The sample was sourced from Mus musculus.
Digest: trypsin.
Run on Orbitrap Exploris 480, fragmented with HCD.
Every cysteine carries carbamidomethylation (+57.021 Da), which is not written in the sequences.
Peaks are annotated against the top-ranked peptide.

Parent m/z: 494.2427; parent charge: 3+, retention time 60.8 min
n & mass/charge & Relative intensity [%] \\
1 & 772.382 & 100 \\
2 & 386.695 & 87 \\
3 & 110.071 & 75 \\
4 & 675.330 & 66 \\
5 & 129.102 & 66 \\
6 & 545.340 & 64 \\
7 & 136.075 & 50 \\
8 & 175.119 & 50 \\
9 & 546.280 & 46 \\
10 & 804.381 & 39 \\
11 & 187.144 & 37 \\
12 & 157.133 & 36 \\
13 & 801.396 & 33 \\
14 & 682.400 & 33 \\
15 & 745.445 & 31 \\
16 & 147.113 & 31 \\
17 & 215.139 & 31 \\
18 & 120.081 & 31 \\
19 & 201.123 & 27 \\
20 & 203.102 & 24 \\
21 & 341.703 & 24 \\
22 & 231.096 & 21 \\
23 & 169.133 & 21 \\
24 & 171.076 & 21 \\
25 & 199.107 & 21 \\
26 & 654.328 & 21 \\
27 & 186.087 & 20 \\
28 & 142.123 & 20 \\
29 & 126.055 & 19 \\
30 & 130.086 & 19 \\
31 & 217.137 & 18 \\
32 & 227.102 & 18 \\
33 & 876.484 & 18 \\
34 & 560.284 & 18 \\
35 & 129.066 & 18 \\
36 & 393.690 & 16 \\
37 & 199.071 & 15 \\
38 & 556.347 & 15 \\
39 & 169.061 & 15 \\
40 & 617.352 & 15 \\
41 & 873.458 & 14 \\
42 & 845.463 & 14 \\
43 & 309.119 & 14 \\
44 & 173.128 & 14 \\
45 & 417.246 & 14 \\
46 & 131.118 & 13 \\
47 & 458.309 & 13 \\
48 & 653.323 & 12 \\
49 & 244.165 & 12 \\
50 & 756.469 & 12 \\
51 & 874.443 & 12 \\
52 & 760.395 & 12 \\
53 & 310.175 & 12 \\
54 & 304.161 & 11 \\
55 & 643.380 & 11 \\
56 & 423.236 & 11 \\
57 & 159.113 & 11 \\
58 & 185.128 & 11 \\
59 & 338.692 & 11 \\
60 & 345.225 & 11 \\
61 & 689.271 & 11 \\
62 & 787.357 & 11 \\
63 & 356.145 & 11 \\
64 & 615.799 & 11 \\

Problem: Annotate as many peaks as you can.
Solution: {"110.071": "imm(H)", "545.340": "y5", "136.075": "imm(Y)", "175.119": "y1", "682.400": "y6", "341.703": "y6(2+)", "560.284": "y9-17(2+)", "199.071": "b2-18", "845.463": "y7", "458.309": "y4", "423.236": "y7(2+)", "345.225": "y3"}

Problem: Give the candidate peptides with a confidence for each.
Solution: ESQQYYHSLAVR (prob. 99%)

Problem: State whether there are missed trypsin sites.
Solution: Count: 0.